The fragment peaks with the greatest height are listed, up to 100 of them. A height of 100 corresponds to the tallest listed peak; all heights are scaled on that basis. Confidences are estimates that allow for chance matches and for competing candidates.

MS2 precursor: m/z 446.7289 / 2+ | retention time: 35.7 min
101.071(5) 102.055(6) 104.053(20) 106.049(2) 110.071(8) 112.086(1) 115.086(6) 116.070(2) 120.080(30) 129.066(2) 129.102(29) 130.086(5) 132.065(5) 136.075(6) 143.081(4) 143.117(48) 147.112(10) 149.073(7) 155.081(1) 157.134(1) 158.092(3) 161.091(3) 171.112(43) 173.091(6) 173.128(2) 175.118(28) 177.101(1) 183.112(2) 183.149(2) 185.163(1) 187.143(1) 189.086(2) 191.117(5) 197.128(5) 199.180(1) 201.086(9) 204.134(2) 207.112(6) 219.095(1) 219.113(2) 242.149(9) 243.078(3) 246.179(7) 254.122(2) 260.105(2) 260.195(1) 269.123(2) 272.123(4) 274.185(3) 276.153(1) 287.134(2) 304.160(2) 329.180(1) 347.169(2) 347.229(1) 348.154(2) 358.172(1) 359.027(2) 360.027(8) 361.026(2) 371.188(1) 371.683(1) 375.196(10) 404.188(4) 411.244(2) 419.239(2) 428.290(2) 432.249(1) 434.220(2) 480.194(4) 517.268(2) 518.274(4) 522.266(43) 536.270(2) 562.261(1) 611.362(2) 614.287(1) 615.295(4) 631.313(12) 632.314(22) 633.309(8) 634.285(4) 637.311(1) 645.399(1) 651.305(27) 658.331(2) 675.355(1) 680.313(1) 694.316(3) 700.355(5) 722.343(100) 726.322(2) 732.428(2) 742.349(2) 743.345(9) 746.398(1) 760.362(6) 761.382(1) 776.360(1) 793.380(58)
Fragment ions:
| m/z | ion |
|---|---|
| 175.118 | y1 |
| 304.160 | y2 |
| 375.196 | y3 |
| 522.266 | y4 |
| 651.305 | y5 |
| 722.343 | y6 |
| 793.380 | y7 |
| 171.112 | b2 |
| 242.149 | b3 |
| 371.188 | b4 |
| 158.092 | y1-17 |
| 287.134 | y2-17 |
| 358.172 | y3-17 |
| 634.285 | y5-17 |
| 776.360 | y7-17 |
| 143.117 | a2 |
| 115.086 | int(AA-28) |
| 143.081 | int(AA) |
| 173.091 | int(AE-28) |
| 191.117 | int(FA-28) |
| 201.086 | int(AE) |
| 219.113 | int(FA) |
| 272.123 | int(AAE) |
| 348.154 | int(AEF) |
| 102.055 | imm E |
| 112.086 | imm R-17 |
| 120.080 | imm F |
First choice: VAAEFAER
How sure: 0.99
Next best: none found
Molecular formula: C39H61N11O13; Monoisotopic mass: 891.4450 Da; Error: -2.0 ppm; Matched intensity: 62%; Cleavages seen: 7 of 7; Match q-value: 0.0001; From protein: 2-amino-3-ketobutyrate coenzyme A ligase (kbl, Q9KL61); Residues: 337-344; Neutral mass: 891.443 Da; Order not fixed by the main ion series: none

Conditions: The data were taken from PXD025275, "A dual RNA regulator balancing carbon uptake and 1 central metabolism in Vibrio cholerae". The analysed material came from Vibrio cholerae O1 biovar El Tor str. N16961. Sample conditions: material: cell lysate immunoprecipitate; genotype: wild type with SPA-tagged vcdP over-expression plasmid; treatment: anti-FLAG pull-down; medium: LB; time: mid-log phase. Proteolytic enzyme: trypsin. Fragment spectra were generated by HCD and measured on Q Exactive Plus.